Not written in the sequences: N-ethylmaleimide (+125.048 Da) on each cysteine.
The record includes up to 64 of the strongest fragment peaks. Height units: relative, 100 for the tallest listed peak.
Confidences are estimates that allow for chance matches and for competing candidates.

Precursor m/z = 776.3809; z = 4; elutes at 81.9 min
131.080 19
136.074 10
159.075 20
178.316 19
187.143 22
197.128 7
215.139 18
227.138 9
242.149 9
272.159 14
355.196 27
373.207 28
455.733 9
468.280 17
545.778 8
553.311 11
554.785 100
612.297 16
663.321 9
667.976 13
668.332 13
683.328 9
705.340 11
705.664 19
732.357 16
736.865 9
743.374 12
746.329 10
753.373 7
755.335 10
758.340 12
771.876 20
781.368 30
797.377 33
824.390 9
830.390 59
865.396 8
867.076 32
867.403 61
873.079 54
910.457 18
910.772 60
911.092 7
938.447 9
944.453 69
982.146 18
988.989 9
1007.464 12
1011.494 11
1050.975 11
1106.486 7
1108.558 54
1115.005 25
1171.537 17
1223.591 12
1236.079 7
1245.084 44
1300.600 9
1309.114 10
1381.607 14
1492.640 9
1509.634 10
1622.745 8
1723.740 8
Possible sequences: {"SALTIQFIQSHFVDEYDPTIEDSYRK": "very high"}
Elemental formula: C140H208N34O46 | Calculated mass: 3101.4982 Da | Explained intensity: 75% | Backbone bonds with an ion: 18 of 25 | Protein: RHTO0S03e03312g1_1 (RHTO0S_03e03312g, A0A061ARW0) | Order not fixed by the main ion series: S1-A2, H11-F12, V13-D14, E15-Y16, S23-K26
Explained peaks: y4 (553.311), y5 +D (668.332), y6 +E (797.377), y7 +I (910.457), y7++ (455.733), y8 +T (1011.494), y9 +P (1108.558), y9++ (554.785), y10 +D (1223.591), y10++ (612.297), y12++ +EY (758.340), y14++ +VD (865.396), y16++ +HF (1007.464), y17++ +S (1050.975), y18++ +Q (1115.005), y19++ +I (1171.537), y19+++ (781.368), y20++ +F (1245.084), y20+++ (830.390), y21++ +Q (1309.114), y21+++ (873.079), y22+++ +I (910.772), y23+++ +T (944.453), y24+++ +L (982.146), y24++++ (736.865), b2 +SA (159.075), b3 +L (272.159), b4 +T (373.207), y9-H2O++ (545.778), y18-NH3++ (1106.486), y20-H2O++ (1236.079), y21-NH3++ (1300.600), b4-H2O (355.196), b5-H2O (468.280), a2 (131.080), precursor-H2O++++ (771.876), int LT-CO (187.143), int LT-H2O (197.128), int LT (215.139), int IQ (242.149), imm Y (136.074)

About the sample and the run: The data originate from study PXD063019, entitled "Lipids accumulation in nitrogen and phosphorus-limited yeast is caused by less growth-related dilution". Species listed for the study: Yarrowia lipolytica and Rhodotorula toruloides. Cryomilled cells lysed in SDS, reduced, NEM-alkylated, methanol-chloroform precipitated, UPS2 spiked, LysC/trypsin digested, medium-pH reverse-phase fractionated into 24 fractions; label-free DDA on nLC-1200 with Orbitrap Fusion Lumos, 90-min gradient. Sample details: strain: IFO0880; material: cells; method: label-free data-dependent acquisition, Orbitrap Fusion Lumos. Proteolysis: trypsin. Fragmentation mode: HCD.